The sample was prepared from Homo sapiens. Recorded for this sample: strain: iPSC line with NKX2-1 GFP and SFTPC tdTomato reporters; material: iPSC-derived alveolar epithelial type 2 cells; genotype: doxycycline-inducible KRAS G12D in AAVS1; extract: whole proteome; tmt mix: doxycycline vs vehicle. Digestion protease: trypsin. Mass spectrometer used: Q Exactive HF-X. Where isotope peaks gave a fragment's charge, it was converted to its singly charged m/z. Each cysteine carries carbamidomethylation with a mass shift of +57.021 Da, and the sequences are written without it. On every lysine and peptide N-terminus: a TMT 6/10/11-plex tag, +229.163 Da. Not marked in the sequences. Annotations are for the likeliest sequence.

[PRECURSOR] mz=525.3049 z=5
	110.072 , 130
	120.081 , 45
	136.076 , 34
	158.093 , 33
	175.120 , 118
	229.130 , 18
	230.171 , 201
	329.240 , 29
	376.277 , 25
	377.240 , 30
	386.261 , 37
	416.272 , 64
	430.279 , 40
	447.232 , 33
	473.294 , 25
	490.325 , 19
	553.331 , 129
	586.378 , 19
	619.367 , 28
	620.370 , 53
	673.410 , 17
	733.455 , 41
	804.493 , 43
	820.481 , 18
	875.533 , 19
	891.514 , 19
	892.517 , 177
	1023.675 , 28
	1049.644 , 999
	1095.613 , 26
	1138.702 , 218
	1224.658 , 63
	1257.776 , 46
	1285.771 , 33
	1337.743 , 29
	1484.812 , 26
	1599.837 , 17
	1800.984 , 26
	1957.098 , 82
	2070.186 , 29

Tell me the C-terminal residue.
Arginine, symbol R.

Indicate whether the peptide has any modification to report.
Negative.

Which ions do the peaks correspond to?
1138.702 (b6); 230.171 (whole tag); 110.072 (immonium H); 553.331 (b3); 175.120 (y1); 1957.098 (y12); 416.272 (b2); 1224.658 (y8); 1257.776 (a7); 120.081 (immonium F); 136.076 (immonium Y); 158.093 (y1-NH3); 1285.771 (b7); 447.232 (y4); 329.240 (b1); 1337.743 (y9); 2070.186 (y13); 1023.675 (b5); 1095.613 (y7); 1484.812 (y10); 586.378 (int. IKD); 1599.837 (y11)

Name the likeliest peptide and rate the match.
VSHIKDFIEKYQGSQR
Probability correct: 0.99
Also possible: -

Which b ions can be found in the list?
b1, b2, b3, b5, b6 and b7.

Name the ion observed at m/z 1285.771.
m/z 1285.771 is b7: the first 7 residues (VSHIKDF), charge 1+.

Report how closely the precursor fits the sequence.
Error -0.6 ppm vs. calculated m/z 525.3052.